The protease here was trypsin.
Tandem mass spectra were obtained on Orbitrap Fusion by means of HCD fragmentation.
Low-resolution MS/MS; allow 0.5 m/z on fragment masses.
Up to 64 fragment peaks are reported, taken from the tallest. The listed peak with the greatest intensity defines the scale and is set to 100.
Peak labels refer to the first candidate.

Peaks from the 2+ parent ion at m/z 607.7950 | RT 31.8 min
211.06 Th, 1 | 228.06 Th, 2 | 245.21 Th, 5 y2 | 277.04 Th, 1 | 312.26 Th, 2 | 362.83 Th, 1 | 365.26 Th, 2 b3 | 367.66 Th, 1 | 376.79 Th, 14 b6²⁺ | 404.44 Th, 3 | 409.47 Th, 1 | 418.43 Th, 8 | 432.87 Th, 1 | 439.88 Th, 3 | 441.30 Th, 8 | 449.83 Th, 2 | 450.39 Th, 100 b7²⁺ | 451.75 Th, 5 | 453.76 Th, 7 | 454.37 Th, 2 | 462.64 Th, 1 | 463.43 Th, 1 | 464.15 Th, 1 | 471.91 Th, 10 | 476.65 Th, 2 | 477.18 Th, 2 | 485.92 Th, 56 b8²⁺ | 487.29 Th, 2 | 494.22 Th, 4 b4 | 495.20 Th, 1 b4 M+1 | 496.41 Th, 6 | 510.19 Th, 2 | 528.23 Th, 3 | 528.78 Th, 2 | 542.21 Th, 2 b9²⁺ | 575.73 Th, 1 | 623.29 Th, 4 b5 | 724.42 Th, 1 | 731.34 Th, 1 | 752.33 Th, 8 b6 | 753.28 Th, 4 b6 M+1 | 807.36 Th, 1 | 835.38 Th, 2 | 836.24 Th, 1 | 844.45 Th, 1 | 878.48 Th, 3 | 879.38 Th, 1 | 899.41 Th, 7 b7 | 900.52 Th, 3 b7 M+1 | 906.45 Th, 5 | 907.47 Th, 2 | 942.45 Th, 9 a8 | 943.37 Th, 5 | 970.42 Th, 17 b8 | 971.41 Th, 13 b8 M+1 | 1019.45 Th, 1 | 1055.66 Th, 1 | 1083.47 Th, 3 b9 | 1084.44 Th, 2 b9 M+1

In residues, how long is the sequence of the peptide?
It has 10 residues.

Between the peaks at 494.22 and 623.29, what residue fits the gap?
Here the gap is 129.07, a match for glutamate (E) with its residue mass of 129.04.

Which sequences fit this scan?
ARHEEEM(ox)ALL
Estimated probability: 0.99
Other candidates: -

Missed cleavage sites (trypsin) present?
Missed sites: 1, after R2.

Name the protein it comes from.
Splicing factor Cactin (CTN, F4I2J8), residues 183 to 192 (not unique: other genes encoding it, 2).

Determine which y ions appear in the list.
y2.

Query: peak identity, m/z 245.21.
mz=245.21; ion=y2; description=the last 2 residues (LL), charge 1+